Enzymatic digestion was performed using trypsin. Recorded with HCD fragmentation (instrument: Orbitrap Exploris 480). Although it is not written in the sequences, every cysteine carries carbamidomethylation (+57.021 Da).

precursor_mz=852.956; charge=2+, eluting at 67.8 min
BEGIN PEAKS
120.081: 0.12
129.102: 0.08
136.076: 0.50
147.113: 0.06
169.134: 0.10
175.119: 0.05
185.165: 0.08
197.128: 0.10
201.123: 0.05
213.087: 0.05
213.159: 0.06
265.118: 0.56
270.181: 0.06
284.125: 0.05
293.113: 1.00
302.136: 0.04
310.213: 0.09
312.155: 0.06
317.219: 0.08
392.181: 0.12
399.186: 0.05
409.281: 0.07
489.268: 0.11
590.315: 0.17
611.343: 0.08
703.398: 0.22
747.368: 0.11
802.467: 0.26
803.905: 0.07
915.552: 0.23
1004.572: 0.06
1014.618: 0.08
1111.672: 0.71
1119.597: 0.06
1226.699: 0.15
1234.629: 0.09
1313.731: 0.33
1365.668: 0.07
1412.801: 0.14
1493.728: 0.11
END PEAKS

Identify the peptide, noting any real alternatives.
YEVSDPVIVLTGN(+0.98)GLK - 0.95

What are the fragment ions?
293.113 b(2)+, 1111.672 y(11)+, 265.118 a(2)+, 136.076 immonium Y, 1313.731 y(13)+, 802.467 y(8)+, 915.552 y(9)+, 703.398 y(7)+, 590.315 y(6)+, 1226.699 y(12)+, 1412.801 y(14)+, 392.181 b(3)+, 489.268 y(5)+, 197.128 int(PV), 169.134 int(PV-CO), 310.213 int(PVI), 185.165 int(VI-CO), 317.219 y(3)+, 129.102 y(1)-H2O+, 1014.618 y(10)+, 409.281 int(PVIV), 147.113 y(1)+, 213.159 int(VI), 312.155 int(DPV), 213.087 int(DP), 284.125 int(VSD-H2O), 399.186 int(VSDP), 302.136 int(VSD)

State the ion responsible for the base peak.
m/z 293.113 is b(2)+: the first 2 residues (YE), charge 1+.